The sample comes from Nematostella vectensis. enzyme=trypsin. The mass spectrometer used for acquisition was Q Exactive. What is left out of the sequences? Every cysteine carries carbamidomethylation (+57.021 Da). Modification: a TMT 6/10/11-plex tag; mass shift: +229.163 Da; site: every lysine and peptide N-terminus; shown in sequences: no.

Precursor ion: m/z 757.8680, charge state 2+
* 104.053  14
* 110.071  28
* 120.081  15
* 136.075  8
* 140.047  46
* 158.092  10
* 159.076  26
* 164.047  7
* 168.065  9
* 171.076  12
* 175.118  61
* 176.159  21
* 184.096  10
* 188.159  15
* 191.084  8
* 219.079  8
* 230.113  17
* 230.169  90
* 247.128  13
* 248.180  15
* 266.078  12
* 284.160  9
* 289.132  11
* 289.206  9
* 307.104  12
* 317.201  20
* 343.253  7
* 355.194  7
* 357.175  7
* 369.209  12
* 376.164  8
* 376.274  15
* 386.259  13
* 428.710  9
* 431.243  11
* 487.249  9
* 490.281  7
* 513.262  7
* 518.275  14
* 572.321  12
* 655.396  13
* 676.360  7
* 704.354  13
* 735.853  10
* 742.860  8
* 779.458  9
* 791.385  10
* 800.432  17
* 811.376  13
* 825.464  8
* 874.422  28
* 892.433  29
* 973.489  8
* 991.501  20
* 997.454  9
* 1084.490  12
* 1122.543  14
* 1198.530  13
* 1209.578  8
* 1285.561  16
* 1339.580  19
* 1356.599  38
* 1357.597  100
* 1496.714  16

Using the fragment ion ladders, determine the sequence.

Precursor m/z 757.8680, charge 2+, neutral mass 1513.721 Da.

The y-ion series, read from the C-terminus, with a start of 19.018 (water plus a proton):
y1 175.118: +156.100 = R
y? 811.376: +636.258 = a gap of unknown composition
y? 997.454: +186.078 = W
y? 1084.490: +87.036 = S
y? 1198.530: +114.040 = N
End of the y ladder to MH+: 316.20 = S with the terminal +229.16

Reading from the N-terminal end, the b series starts at a proton (1.007):
b1 317.201: +316.194 = S with the terminal +229.16
b2 431.243: +114.042 = N
b3 518.275: +87.032 = S
b4 704.354: +186.079 = W
b5 791.385: +87.031 = S
b6 892.433: +101.048 = T
b7 991.501: +99.068 = V
b8 1122.543: +131.042 = M
b9 1209.578: +87.035 = S
Subtract the last b ion from the whole peptide (MH+, less water): 287.14 = possibly M + R, or T + W (order not shown)

Given the precursor mass, the b ion at 1209.578 and the y ion at 175.118 break bonds that are 131.04 apart: M

matched_peptide = SNSWSTVMSMR; calculated_mass = 1513.722 Da.

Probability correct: 99%
Annotation: M immonium at 104.053 | y1-NH3 at 158.092 | y1 at 175.118 | intact tag at 230.169 | y2-NH3 at 289.132 | a1 at 289.206 | b1 at 317.201 | y3-NH3 at 376.164 | b2 at 431.243 | a3 at 490.281 | b3 at 518.275 | a4 at 676.360 | b4 at 704.354 | b5 at 791.385 | y7 at 811.376 | b6-H2O at 874.422 | b6 at 892.433 | b7-H2O at 973.489 | b7 at 991.501 | y8 at 997.454 | y9 at 1084.490 | b8 at 1122.543 | y10 at 1198.530 | b9 at 1209.578